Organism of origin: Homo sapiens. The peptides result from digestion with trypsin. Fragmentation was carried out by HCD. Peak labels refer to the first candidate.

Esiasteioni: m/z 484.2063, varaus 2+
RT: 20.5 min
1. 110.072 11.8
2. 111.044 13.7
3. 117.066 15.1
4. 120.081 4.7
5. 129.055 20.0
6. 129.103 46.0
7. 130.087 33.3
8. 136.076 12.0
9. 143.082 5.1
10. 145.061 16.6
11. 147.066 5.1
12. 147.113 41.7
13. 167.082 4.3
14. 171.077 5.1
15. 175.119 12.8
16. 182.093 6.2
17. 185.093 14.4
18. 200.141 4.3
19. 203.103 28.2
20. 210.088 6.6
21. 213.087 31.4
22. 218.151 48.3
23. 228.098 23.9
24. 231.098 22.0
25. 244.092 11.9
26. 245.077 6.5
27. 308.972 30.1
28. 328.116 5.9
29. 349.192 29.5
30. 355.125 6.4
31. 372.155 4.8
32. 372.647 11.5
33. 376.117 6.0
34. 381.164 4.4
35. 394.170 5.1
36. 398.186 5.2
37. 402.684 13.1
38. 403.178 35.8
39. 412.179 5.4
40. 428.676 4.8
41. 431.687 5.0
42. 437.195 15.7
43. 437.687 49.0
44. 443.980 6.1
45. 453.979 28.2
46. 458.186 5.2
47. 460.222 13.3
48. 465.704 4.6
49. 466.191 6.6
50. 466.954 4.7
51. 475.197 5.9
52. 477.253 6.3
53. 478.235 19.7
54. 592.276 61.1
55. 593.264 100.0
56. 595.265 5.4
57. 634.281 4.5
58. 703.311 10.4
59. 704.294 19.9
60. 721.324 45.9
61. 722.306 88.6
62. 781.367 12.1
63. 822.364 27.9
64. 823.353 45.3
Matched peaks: 147.113: y1, 218.151: y2, 349.192: y3, 478.235: y4, 593.264: y5, 722.306: y6, 823.353: y7, 412.179: y7++, 145.061: b2, 129.103: y1-H2O, 130.087: y1-NH3, 200.141: y2-H2O, 460.222: y4-H2O, 704.294: y6-H2O, 403.178: y7-H2O++, 228.098: b3-H2O, 117.066: a2, 475.197: parent-H2O++, 203.103: internal TE-CO, 213.087: internal TE-H2O, 231.098: internal TE, 245.077: internal ED, 376.117: internal DQ[Deamidated]M
Leading candidate: GSTEDQ[Deamidated]MAK
How sure: 99%
Could also be: none
Modifications: deamidation on Q6
Chemical formula: C37H62N10O18S
Calculated mass: 966.3964 Da
Explained intensity: 57%
Cleavages seen: 7 of 8
From protein: Plasminogen activator inhibitor 2 (SERPINB2, P05120)
Position in protein: 48-56
Organism: Homo sapiens
Measured neutral mass: 966.398 Da
Stretches of unproven order: G1-S2